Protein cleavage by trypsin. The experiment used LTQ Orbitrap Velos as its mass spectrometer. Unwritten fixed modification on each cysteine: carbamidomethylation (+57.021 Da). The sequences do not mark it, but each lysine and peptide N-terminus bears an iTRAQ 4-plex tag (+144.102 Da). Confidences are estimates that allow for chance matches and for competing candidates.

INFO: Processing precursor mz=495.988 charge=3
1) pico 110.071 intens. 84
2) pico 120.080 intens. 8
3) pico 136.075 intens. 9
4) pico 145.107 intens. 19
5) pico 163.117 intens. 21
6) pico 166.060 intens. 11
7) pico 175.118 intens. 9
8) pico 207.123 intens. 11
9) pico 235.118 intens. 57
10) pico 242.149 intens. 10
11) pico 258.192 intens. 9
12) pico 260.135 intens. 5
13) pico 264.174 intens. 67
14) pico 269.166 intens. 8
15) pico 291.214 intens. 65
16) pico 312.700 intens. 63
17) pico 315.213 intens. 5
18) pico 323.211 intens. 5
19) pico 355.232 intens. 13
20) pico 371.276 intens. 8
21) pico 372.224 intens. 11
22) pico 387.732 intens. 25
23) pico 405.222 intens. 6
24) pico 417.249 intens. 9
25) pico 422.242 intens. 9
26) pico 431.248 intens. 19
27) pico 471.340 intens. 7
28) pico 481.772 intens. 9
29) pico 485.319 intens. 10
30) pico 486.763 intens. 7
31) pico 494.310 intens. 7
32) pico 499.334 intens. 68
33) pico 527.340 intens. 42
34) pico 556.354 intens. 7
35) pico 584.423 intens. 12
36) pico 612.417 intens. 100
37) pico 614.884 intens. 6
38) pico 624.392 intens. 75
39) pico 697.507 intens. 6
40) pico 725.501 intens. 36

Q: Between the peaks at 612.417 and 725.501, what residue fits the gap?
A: The observed gap, 113.084, agrees with the residue mass of leucine or isoleucine (L/I), 113.084.

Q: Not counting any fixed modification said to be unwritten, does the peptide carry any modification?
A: None.

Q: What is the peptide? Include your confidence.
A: ILQLLHPHVK
Estimated confidence: confident
Close rivals: none

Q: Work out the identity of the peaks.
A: b4 612.417, imm. H 110.071, y4 624.392, b3 499.334, y3^2+ 264.174, y1 291.214, y4^2+ 312.700, int HP 235.118, y3 527.340, b5 725.501, int LQL 355.232, a4 584.423, int HP-28 207.123, int LQ 242.149, b1 258.192, b2 371.276, y7^2+ 494.310, a3 471.340, y9^2+ 614.884, a5 697.507